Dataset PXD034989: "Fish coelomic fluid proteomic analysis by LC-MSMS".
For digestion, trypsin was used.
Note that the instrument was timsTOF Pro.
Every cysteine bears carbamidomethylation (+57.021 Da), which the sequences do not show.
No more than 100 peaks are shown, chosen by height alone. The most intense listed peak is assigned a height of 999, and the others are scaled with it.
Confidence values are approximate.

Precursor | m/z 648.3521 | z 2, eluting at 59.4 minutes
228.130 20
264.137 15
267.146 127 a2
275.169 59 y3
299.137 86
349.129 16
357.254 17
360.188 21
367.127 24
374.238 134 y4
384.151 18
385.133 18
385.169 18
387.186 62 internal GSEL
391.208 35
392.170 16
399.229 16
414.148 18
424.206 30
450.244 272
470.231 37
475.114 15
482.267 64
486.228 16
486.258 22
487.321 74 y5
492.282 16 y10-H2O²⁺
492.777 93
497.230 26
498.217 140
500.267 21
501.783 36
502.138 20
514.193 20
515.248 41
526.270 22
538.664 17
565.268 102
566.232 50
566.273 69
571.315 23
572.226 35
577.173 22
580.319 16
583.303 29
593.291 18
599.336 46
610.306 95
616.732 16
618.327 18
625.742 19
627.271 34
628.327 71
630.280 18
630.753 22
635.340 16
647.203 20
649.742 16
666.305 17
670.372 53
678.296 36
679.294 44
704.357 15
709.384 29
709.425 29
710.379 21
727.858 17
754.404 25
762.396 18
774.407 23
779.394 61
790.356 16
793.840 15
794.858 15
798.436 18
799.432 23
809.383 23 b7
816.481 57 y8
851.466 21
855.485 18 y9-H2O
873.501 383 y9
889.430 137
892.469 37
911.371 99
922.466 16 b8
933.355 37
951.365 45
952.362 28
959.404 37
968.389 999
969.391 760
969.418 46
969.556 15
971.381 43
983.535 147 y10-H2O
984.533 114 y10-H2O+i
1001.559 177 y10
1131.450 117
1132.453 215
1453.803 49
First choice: FFQGSELIVAGK - 99%
Formula: C61H94N14O17; Theoretical neutral mass: 1294.6921 Da; Cleavages seen: 6 of 11; From protein: Inter-alpha-trypsin inhibitor heavy chain H2-like isoform X1 (LOC113048235, A0A6P6K1H3); Precursor neutral mass: 1294.690 Da; Order not shown by the fragments: S5-L7, A10-K12